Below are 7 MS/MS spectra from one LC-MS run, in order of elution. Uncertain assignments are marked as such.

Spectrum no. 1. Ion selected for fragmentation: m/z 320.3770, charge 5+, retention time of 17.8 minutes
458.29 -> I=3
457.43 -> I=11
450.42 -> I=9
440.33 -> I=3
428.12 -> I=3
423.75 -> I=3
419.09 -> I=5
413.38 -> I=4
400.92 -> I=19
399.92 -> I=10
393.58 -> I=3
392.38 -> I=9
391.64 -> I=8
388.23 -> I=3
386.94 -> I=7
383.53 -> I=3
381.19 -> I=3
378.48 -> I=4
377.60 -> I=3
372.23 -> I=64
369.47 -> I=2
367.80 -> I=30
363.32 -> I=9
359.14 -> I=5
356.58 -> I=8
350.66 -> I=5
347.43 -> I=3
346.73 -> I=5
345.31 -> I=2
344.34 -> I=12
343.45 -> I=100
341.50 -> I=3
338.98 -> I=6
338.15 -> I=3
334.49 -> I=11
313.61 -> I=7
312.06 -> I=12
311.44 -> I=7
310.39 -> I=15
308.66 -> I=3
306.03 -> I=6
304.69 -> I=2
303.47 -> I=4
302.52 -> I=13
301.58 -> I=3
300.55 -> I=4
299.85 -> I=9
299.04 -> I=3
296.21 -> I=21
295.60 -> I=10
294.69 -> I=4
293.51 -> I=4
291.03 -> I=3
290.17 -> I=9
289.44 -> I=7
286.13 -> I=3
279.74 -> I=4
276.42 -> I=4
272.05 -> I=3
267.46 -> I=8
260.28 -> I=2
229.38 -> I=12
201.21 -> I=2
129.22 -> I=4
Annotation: 299.85 y5++, 343.45 y6++, 399.92 y7++, 450.42 y8++, 400.92 b7++, 457.43 b8++ or y12+++
Suggested sequence: IDN[+0.9840]NKLTISGKHEK
Confidence in the match: 85%
Could also be: IDNN[+0.9840]KLTISGKHEK 10%
These differ only in where the modification sits.
Calculated monoisotopic mass: 1596.8471 Da; Intensity explained: 28%

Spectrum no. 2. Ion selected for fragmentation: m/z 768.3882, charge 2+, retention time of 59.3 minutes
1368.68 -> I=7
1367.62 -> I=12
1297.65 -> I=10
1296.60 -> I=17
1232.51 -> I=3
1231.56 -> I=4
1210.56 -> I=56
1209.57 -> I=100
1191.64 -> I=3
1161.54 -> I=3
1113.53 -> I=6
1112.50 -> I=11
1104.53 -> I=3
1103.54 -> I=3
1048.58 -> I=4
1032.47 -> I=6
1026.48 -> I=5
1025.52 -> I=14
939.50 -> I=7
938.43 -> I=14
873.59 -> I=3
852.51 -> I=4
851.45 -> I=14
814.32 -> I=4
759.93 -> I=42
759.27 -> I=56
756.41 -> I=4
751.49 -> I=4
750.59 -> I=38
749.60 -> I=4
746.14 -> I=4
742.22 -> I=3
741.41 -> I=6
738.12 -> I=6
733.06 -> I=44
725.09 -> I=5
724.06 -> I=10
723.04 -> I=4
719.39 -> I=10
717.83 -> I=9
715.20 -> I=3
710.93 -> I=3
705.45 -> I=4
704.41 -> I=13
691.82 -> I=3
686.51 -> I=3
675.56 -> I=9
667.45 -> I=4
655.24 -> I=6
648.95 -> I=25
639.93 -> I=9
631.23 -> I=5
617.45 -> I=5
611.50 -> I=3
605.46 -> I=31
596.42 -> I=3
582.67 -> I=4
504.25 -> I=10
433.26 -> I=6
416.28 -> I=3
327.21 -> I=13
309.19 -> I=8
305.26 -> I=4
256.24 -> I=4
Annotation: 305.26 y3+, 433.26 y4+, 504.25 y5+, 617.45 y6+, 704.41 y7+, 851.45 y8+, 938.43 y9+, 1025.52 y10+, 1112.50 y11+, 1209.57 y12+, 605.46 y12++, 1296.60 y13+, 648.95 y13++, 1367.62 y14+, 733.06 y15++, 327.21 b4+, 1032.47 b11+, 1103.54 b12+, 1231.56 b13+, 416.28 y4-NH3+, 1191.64 y12-H2O+, 639.93 y13-H2O++, 675.56 y14-H2O++, 724.06 y15-H2O++, 309.19 b4-H2O+, 814.32 b9-H2O+, 759.27 p-H2O++, 705.45 y7+ iso1, 852.51 y8+ iso1, 939.50 y9+ iso1, 1026.48 y10+ iso1, 1113.53 y11+ iso1, 1210.56 y12+ iso1, 1232.51 b13+ iso1, 1297.65 y13+ iso1, 1368.68 y14+ iso1
Suggested sequence: APASPSSSFSLAQASK
Confidence in the match: 99%
Calculated monoisotopic mass: 1534.7627 Da; Intensity explained: 74%; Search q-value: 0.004

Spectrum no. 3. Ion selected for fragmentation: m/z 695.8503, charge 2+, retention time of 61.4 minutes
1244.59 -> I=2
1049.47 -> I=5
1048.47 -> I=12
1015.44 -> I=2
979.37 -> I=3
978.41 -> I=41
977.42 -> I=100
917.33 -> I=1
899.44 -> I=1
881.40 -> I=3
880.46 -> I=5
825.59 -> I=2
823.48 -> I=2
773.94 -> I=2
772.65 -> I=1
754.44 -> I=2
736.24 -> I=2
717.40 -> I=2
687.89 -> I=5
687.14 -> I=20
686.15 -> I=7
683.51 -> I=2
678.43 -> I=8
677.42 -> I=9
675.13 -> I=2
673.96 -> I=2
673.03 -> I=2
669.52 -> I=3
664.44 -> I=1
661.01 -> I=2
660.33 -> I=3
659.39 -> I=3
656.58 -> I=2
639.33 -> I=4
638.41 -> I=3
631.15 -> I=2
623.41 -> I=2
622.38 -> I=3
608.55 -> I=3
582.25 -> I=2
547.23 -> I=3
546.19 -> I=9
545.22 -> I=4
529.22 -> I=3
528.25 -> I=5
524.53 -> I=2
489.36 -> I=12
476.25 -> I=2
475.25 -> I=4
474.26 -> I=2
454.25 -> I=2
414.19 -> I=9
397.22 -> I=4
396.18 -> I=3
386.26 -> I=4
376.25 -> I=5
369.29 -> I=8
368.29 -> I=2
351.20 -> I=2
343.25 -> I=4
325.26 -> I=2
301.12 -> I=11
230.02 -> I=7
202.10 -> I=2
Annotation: 376.25 y4+, 475.25 y5+, 622.38 y6+, 880.46 y9+, 977.42 y10+, 489.36 y10++, 1048.47 y11+, 639.33 y13++, 343.25 b3+, 414.19 b4+, 1015.44 b10+, 1244.59 b13+, 325.26 b3-H2O+, 396.18 b4-H2O+, 397.22 b4-NH3+, 638.41 b7-NH3+, 386.26 a4+, 687.14 p-H2O++, 476.25 y5+ iso1, 881.40 y9+ iso1, 978.41 y10+ iso1, 1049.47 y11+ iso1
Suggested sequence: LNN[+0.9840]APGSNFVSAAK
Confidence in the match: 55%
Could also be: LN[+0.9840]NAPGSNFVSAAK 45%
These differ only in where the modification sits.

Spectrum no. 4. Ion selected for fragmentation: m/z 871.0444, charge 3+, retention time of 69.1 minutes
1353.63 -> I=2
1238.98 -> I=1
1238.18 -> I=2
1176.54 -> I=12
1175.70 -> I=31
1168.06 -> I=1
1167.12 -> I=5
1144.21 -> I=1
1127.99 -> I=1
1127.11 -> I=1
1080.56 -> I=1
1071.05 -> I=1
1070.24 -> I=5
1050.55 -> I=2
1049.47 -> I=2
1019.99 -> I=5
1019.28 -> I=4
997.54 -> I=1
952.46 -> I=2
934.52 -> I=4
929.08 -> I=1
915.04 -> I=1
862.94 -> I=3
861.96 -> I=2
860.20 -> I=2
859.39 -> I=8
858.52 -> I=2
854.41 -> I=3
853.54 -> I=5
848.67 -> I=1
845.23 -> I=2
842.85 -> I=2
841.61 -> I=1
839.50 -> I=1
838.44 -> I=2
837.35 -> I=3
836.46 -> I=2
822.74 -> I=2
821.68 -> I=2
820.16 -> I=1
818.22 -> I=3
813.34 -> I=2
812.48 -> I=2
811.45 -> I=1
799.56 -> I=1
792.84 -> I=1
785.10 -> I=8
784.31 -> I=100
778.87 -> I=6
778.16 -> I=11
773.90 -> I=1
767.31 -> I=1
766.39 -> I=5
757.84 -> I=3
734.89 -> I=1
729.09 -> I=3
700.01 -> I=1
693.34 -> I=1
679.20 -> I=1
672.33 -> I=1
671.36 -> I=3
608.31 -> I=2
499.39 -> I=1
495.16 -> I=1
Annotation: 837.35 y7+, 1070.24 y19++, 1175.70 y21++, 784.31 y21+++, 778.16 y21-H2O+++, 838.44 y7+ iso1
Suggested sequence: FNPNTGLNERN[+0.9840]GTDQDASALC[+57.0215]C[+57.0215]R
Confidence in the match: 70%
Could also be: FNPNTGLN[+0.9840]ERNGTDQDASALC[+57.0215]C[+57.0215]R 20%
These differ only in where the modification sits.

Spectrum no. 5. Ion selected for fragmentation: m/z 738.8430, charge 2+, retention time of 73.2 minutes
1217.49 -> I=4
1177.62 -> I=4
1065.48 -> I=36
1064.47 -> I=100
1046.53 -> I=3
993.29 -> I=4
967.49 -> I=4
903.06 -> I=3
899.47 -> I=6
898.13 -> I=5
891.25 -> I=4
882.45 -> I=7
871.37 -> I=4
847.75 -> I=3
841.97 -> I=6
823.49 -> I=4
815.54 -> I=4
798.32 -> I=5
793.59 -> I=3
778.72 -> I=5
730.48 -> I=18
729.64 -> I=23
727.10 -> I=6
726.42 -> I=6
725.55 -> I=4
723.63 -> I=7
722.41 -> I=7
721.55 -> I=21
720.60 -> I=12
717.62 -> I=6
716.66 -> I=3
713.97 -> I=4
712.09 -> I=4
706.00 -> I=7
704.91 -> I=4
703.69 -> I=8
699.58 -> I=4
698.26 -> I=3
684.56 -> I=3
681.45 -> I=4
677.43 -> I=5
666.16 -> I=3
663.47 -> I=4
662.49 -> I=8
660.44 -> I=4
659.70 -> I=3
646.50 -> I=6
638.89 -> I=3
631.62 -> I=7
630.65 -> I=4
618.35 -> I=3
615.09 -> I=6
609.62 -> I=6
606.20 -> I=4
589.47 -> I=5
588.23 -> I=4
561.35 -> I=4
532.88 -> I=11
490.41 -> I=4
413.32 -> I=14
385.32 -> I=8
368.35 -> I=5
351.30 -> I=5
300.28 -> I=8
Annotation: 490.41 y4+, 561.35 y5+, 662.49 y6+, 793.59 y7+, 967.49 y8+, 1064.47 y9+, 532.88 y9++, 1177.62 y10+, 300.28 b3+, 413.32 b4+, 684.56 b6+, 815.54 b7+, 1217.49 b11+, 1046.53 y9-H2O+, 899.47 b8-NH3+, 385.32 a4+, 729.64 p-H2O++, 663.47 y6+ iso1, 1065.48 y9+ iso1
Suggested sequence: ANNLPC[+71.0371]MTADDLK
Confidence in the match: 90%
Calculated monoisotopic mass: 1475.6749 Da; Intensity explained: 50%; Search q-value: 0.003

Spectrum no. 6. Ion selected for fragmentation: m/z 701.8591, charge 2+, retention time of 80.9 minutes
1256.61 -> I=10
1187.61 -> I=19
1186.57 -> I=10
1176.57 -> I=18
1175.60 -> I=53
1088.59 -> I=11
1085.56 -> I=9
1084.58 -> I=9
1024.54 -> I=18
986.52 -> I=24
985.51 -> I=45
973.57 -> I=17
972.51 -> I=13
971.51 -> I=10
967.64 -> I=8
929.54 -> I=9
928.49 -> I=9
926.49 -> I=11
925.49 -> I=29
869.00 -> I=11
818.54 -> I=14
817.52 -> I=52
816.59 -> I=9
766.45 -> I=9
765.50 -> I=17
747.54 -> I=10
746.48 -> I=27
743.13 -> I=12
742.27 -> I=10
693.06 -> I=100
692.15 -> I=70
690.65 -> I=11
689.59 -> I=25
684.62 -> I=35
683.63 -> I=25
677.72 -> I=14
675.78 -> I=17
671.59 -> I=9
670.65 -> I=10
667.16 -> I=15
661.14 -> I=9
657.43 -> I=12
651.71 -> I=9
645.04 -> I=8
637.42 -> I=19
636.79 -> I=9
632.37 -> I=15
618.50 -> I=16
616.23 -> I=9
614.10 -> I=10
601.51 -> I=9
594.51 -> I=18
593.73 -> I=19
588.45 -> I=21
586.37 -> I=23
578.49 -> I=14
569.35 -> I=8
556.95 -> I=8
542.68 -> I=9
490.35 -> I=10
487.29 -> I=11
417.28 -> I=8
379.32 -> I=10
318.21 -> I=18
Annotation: 632.37 y6+, 746.48 y7+, 817.52 y8+, 973.57 y10+, 1088.59 y11+, 1175.60 y12+, 588.45 y12++, 645.04 y13++, 487.29 b5+, 586.37 b6+, 657.43 b7+, 1256.61 b13+, 569.35 b6-NH3+, 925.49 b10-H2O+, 693.06 p-H2O++, 747.54 y7+ iso1, 818.54 y8+ iso1, 926.49 b10-H2O+ iso1, 1176.57 y12+ iso1
Suggested sequence: NISDGVANN[+0.9840]GLSLK
Confidence in the match: 95%
Calculated monoisotopic mass: 1401.7100 Da; Intensity explained: 40%; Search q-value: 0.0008

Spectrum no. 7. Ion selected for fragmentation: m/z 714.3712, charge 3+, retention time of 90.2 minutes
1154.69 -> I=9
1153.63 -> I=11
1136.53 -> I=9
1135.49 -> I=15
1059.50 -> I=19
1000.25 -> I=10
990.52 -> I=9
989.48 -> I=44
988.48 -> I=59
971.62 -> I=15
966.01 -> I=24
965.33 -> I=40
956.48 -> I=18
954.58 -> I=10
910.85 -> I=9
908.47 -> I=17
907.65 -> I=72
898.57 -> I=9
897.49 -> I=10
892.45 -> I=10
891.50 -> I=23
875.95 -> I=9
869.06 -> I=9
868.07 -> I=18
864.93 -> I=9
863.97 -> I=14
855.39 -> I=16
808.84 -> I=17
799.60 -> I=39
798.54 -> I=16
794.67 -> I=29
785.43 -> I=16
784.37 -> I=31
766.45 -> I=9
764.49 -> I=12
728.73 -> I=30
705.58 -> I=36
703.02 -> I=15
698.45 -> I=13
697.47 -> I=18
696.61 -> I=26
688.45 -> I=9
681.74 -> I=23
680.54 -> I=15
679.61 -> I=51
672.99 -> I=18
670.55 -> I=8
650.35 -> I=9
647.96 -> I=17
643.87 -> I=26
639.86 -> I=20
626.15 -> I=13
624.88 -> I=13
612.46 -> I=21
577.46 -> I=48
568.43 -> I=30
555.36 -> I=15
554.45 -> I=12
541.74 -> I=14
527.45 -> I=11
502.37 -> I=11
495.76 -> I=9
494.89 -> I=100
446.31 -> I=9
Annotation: 891.50 y8+, 988.48 y9+, 494.89 y9++, 1059.50 y10+, 679.61 y13++, 794.67 y15++, 868.07 y16++, 965.33 y18++, 784.37 b7+, 897.49 b8+, 541.74 b10++, 1153.63 b11+, 577.46 b11++, 568.43 b11-H2O++, 954.58 b18++ or b9+, 785.43 b7+ iso1, 892.45 y8+ iso1, 989.48 y9+ iso1, 1154.69 b11+ iso1
Suggested sequence: VLGHFN[+0.9840]DIGKAPPVFQDASK
Confidence in the match: 90%
Calculated monoisotopic mass: 2140.0953 Da; Intensity explained: 43%; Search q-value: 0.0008

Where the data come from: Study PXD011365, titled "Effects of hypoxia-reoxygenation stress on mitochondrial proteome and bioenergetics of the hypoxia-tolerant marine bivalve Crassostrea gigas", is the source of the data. Taxon: Magallana gigas. Recorded for this sample: material: gill mitochondria; extract: phosphoprotein-enriched mitochondrial proteins. Protease used: trypsin. Fragmentation: CID. Fragment m/z values are accurate only to about 0.5.